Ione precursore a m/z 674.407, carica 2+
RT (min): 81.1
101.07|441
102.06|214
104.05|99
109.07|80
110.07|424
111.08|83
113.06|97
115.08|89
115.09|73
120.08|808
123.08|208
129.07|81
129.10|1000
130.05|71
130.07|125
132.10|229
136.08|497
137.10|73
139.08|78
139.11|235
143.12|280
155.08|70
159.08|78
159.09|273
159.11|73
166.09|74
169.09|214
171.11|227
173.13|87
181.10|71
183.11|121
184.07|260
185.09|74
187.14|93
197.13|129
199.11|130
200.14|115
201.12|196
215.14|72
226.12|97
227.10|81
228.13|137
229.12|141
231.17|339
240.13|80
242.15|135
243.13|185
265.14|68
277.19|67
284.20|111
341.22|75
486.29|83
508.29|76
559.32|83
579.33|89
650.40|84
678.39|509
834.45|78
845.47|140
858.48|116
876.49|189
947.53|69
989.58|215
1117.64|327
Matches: {"GILASHVPTLQVL": "99%"}
Mods: none
Chemical formula: C62H106N16O17
Calculated monoisotopic mass: 1346.7922 Da
Share of listed intensity explained: 34%
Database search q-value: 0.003
Order not fixed by the main ion series: G1-I2, A4-H6, P8-T9
Annotation:
678.39,b7
101.07,imm. Q
110.07,imm. H
231.17,y2
1117.64,b11
143.12,a2
132.10,y1
171.11,b2
989.58,b10
876.49,b9
858.48,b9-H2O
284.20,b3
579.33,b6
650.40,a7
486.29,b10-H2O++
559.32,b11++
341.22,y3-H2O

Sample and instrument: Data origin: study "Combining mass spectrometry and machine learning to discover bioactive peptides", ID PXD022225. This sample is of Mus musculus origin. Recorded for this sample: material: brain; strain: C57BL/KS; genotype: Lepr db/+; health: lean control; time: age 15 weeks. Protease digestion: not performed. Fragmentation was carried out by HCD.